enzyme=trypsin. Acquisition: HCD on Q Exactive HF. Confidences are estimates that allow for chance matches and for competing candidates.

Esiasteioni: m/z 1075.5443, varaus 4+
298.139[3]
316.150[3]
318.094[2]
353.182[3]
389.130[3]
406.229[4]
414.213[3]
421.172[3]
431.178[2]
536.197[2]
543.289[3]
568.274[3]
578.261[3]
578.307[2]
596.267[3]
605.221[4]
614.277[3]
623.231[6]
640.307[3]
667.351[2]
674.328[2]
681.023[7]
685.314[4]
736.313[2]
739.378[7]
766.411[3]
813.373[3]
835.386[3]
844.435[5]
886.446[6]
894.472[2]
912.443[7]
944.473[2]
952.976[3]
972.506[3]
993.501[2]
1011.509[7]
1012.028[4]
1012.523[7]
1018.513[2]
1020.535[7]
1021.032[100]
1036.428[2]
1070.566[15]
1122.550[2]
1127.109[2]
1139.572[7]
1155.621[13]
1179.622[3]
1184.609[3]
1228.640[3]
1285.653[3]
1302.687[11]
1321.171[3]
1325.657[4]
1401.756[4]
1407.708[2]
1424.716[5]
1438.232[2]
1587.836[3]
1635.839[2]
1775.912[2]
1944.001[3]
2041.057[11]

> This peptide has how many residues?
It contains 40 residues.

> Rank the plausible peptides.
GSTPEAAAQVVQWVSFADSDIVPPASTWVFPTLGIMHHNK(+8)
Chance of being right: 99%

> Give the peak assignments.
internal-PEA at 298.139, internal-SDI at 316.150, internal-DSD at 318.094, internal-PPAS at 353.182, internal-ADSD at 389.130, y3 at 406.229, internal-VQW at 414.213, internal-SFAD at 421.172, internal-DSDI at 431.178, y4 at 543.289, internal-PEAAAQ at 568.274, b7-H2O at 596.267, b7 at 614.277, internal-PPASTW at 640.307, y5 at 674.328, y18^3 at 681.023, b8 at 685.314, b9 at 813.373, y7 at 844.435, b10 at 912.443, y17^2 at 972.506, b11-H2O at 993.501, b11 at 1011.509, y18-H2O^2 at 1012.028, y18-NH3^2 at 1012.523, y18^2 at 1021.032, y19^2 at 1070.566, b12-NH3 at 1122.550, y20^2 at 1127.109, b12 at 1139.572, y10 at 1155.621, y23^2 at 1285.653, y11 at 1302.687, y24^2 at 1321.171, b13 at 1325.657, y12 at 1401.756, b14 at 1424.716, y26^2 at 1438.232, y13 at 1587.836, y15 at 1775.912, y17 at 1944.001, y18 at 2041.057

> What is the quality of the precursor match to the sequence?
The mass error is +3.0 ppm, as the calculated m/z is 1075.5410.